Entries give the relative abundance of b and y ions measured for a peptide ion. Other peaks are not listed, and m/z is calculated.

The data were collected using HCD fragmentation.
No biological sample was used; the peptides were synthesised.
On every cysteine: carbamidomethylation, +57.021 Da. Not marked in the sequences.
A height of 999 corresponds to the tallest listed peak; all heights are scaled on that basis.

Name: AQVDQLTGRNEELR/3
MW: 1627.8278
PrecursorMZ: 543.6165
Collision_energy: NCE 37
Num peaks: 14
175.119 190 y1
200.103 440 b2
288.203 390 y2
299.171 20 b3
417.246 50 y3
437.230 70 y7^2
487.754 140 y8^2
544.296 130 y9^2
546.288 10 y4
608.326 599 y10^2
660.331 70 y5
665.839 609 y11^2
715.373 999 y12^2
779.403 20 y13^2

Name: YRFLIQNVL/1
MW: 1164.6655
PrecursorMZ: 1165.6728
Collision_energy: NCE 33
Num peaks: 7
320.172 928 b2
467.240 535 b3
580.324 428 b4
693.408 785 b5
821.467 535 b6
935.510 999 b7
1034.578 606 b8

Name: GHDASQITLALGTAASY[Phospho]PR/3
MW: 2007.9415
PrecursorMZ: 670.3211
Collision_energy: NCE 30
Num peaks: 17
175.119 220 y1
272.172 230 y2
405.691 320 b8^2
462.233 120 b9^2
497.751 110 b10^2
515.201 90 y3
596.242 220 b6
602.233 400 y4
673.271 999 y5
709.326 110 b7
744.308 330 y6
810.374 360 b8
845.355 240 y7
902.377 839 y8
923.458 90 b9
994.495 739 b10
1015.461 290 y9

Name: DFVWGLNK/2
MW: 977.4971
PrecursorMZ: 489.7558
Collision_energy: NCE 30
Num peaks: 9
147.113 70 y1
261.156 230 y2
263.103 729 b2
358.708 40 y6^2
362.171 90 b3
374.240 80 y3
431.261 420 y4
617.341 999 y5
716.409 599 y6

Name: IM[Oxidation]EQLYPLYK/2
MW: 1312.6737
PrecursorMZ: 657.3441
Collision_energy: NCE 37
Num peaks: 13
147.113 180 y1
261.127 240 b2
310.176 509 y2
390.169 70 b3
423.260 90 y3
518.228 100 b4
520.313 999 y4
631.312 50 b5
683.376 220 y5
794.375 20 b6
796.460 90 y6
924.519 50 y7
1053.562 100 y8

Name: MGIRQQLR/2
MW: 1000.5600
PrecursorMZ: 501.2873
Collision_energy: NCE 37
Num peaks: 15
175.119 999 y1
189.069 260 b2
288.203 120 y2
293.660 20 b5^2
350.714 50 y5^2
357.689 50 b6^2
407.256 60 y6^2
414.231 10 b7^2
416.262 160 y3
435.767 90 y7^2
458.254 200 b4
544.320 500 y4
586.313 120 b5
714.372 350 b6
827.456 180 b7

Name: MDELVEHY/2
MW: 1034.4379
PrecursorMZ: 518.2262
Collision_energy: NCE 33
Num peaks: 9
182.081 310 y1
247.075 500 b2
319.140 999 y2
376.117 250 b3
448.183 430 y3
547.251 340 y4
660.335 260 y5
789.378 280 y6
904.405 539 y7